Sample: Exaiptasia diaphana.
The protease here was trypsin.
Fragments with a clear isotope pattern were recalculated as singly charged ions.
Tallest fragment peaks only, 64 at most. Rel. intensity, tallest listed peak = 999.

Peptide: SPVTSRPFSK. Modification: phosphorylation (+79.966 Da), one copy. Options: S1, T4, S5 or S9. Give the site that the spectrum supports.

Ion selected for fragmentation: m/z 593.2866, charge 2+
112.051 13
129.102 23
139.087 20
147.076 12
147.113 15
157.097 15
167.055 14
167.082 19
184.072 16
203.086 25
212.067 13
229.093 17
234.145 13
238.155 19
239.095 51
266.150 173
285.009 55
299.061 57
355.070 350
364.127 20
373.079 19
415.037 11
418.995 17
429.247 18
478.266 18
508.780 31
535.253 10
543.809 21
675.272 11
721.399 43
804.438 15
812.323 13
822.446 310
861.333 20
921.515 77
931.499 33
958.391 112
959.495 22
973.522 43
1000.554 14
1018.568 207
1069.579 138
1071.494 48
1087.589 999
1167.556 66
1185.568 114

The assignment to S1 agrees with y7+ at 822.446, y8+ at 921.515 and y9+ at 1018.568, while the assignment to T4 does not. Agreement with y7+ at 822.446, y8+ at 921.515 and y9+ at 1018.568 is found for S1 but not for S5. Evidence: y7+ at 822.446, y8+ at 921.515 and y9+ at 1018.568. Fits S1. Does not fit S9. The modification lies on S1, hence S[Phospho]PVTSRPFSK.

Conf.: almost certain, 99%
Fragment annotation: y1-H2O+ (129.10); y1+ (147.11); b2-H3PO4+ (167.08); y2+ (234.15); b3-H3PO4+ (266.15); b3+ (364.13); y4+ (478.27); y6+ (721.40); y7-H2O+ (804.44); y7+ (822.45); y8+ (921.52); y9-H2O+ (1000.55); y9+ (1018.57); prec+ (1185.57)